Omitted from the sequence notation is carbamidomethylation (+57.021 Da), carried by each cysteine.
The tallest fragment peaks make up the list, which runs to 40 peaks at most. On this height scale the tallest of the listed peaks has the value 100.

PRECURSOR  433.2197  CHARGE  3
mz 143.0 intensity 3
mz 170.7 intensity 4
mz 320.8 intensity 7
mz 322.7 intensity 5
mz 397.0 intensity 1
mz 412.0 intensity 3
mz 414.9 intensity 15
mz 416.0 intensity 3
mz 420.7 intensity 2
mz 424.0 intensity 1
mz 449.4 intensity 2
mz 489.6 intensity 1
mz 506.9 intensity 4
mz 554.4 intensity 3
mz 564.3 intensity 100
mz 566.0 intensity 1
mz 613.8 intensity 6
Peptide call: AVDDFEAQFKK
Probability: 90%
Molecular formula: C59H88N14O19
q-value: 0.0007
Source protein: Flavodoxin (C8U37_1022, A0A2T5IQ10)
Species: Trichococcus patagoniensis
Order taken from the database: D4-K11
Peak labels: 564.3 is y9²⁺, 613.8 is y10²⁺, 506.9 is y8²⁺

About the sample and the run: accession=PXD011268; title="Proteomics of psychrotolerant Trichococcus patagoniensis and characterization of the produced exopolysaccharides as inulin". Material from Trichococcus patagoniensis was analysed. The sample: strain: DSM 18806T; material: cells; treatment: growth at 30 °C; extract: French press lysate, in-gel tryptic digest; fraction: gel slice d. Protein digestion was performed with trypsin. Run on LTQ Orbitrap, fragmented with CID. MS2 resolution: low (0.5 m/z tolerance).